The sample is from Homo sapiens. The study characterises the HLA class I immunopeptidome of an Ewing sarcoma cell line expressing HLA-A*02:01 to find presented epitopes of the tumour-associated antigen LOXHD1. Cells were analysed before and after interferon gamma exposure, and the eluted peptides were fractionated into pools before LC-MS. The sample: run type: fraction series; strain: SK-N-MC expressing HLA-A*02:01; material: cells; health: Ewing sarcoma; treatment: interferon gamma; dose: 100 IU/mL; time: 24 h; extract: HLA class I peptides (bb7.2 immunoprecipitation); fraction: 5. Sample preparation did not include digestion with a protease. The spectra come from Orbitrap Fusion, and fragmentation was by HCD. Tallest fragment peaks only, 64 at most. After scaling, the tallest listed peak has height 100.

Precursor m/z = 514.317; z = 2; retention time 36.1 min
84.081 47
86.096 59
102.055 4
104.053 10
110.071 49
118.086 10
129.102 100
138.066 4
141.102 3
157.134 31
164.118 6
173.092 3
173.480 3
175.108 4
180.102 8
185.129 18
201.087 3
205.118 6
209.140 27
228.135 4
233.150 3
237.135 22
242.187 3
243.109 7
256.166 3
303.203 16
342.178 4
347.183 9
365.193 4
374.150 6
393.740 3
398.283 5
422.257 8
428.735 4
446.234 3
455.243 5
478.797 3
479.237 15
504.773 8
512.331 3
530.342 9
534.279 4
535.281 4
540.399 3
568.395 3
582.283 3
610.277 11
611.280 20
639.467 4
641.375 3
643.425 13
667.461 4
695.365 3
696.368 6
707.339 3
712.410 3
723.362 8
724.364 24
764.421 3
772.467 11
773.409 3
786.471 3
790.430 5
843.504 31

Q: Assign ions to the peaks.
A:
530.342 y4
643.425 y5
772.467 y6
843.504 y7
422.257 y7^2
478.797 y8^2
185.129 b2
256.166 b3
242.187 y2-H2O
512.331 y4-H2O
157.134 a2
84.081 imm. K-NH3
86.096 imm. L/I
102.055 imm. E

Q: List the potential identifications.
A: ALAEINRKI
Confidence: almost certain, 99%